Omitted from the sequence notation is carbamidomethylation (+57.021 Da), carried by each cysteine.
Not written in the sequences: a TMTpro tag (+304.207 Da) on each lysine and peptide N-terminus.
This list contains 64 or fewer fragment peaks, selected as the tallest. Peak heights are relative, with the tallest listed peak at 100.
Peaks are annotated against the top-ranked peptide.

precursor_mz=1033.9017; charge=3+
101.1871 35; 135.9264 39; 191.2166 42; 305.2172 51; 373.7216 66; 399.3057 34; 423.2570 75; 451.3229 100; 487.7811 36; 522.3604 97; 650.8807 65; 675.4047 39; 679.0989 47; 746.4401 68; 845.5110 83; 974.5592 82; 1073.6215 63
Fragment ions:
451.3229  y1
522.3604  y2
675.4047  b3
746.4401  b4
845.5110  b5
974.5592  b6
1073.6215  b7
305.2172  tag ion
Top hit: LQEAVEVNLGTAMTYTLFEYAK
Estimated probability: 90%
Alternative assignments: none
Modified residues: only the fixed ones | Elemental formula: C129[13C]14H225N27[15N]4O42S | Monoisotopic mass: 3098.6495 Da | Matched intensity: 57% | Bonds covered: 7 of 21 | Neutral mass: 3098.683 Da

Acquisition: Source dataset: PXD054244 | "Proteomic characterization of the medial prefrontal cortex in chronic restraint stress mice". The sample originates from Mus musculus. Digestion was done with trypsin. MS/MS acquired on Orbitrap Fusion Lumos.